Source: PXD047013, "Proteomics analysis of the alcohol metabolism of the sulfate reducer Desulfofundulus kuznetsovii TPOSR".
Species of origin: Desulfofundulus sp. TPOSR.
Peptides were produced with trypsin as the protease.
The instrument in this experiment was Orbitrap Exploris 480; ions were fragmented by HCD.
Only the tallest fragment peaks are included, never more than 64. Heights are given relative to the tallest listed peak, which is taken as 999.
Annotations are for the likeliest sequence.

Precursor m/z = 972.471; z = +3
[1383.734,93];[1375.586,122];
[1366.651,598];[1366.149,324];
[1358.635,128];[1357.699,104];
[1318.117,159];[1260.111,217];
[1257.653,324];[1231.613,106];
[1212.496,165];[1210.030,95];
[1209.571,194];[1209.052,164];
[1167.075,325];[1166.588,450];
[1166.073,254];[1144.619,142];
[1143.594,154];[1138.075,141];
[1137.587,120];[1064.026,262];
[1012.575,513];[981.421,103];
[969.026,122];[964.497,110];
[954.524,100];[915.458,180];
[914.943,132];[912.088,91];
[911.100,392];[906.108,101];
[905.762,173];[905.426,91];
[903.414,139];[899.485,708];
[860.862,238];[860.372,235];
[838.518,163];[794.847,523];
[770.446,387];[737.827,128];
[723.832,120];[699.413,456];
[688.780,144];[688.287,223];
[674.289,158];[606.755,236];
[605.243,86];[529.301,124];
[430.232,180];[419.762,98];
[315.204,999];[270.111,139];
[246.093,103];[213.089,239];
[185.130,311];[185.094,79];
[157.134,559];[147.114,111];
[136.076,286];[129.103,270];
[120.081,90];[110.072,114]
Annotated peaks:
* 147.114 = y1+
* 315.204 = y3+
* 430.232 = y4+
* 529.301 = y5+
* 699.413 = y7+
* 770.446 = y8+
* 899.485 = y9+
* 1012.575 = y10+
* 1143.594 = y11+
* 1257.653 = y12+
* 914.943 = y17++
* 1064.026 = y20++
* 1166.073 = y22++
* 1231.613 = y23++
* 1260.111 = y24++
* 1366.149 = y26++
* 911.100 = y26+++
* 185.130 = b2+
* 903.414 = b9+
* 129.103 = y1-H2O+
* 157.134 = a2+
* 185.094 = int PD-CO
* 213.089 = int PD
* 246.093 = int NM
* 270.111 = int PDG
* 605.243 = int PDGMGF
* 120.081 = Imm-F
* 136.076 = Imm-Y
* 1366.651 = y26++ isotope
First choice: ALPDGMGFNALTGEYVNMIEAGIVDPAK, carrying a sodium ion in place of a proton (+21.982 Da) at an undetermined site (0.90)
Protein: Chaperonin GroEL (groEL, A0A1M6E6S5)
Location: 470-497
Precursor neutral mass: 2914.391 Da